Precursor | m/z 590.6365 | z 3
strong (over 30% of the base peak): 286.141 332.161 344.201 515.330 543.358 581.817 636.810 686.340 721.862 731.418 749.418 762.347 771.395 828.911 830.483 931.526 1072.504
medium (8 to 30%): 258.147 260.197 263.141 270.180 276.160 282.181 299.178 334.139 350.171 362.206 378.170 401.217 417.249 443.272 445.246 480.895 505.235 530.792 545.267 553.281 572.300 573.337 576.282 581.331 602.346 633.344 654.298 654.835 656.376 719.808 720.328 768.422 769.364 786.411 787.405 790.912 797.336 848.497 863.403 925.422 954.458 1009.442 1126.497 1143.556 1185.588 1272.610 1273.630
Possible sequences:
  LDVAVSLFKNDEYEK [99%]
Mods: none; Formula: C80H124N18O27; Precursor error: -0.4 ppm; Bond coverage: 10 of 14; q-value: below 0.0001; Protein match: Tetratricopeptide repeat protein (MXAN_2541, Q1D9B3); Protein's organism: Myxococcus xanthus; Precursor neutral mass: 1768.888 Da; Residues the ladder does not order: N10-Y13, E14-K15
Explained peaks:
258.147: y2-H2O
270.180: internal VAV
276.160: y2
286.141: internal DVA
636.810: y10(2+)
686.340: y11(2+)
721.862: y12(2+)
771.395: y13(2+)
797.336: y6
828.911: y14(2+)
925.422: y7
1072.504: y8
1185.588: y9
1272.610: y10
Probable second peptide in the scan: TFTVGMPVTVK [z=2] - b3 350.171, y7 731.418, y8 830.483, y9 931.526

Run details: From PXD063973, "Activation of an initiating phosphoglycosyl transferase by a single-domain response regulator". The material is from Myxococcus xanthus DK 1622. Sample conditions: strain: DK1622 background; material: cells. The peptides result from digestion with trypsin. Precursors were fragmented using HCD; instrument: Orbitrap Exploris 480.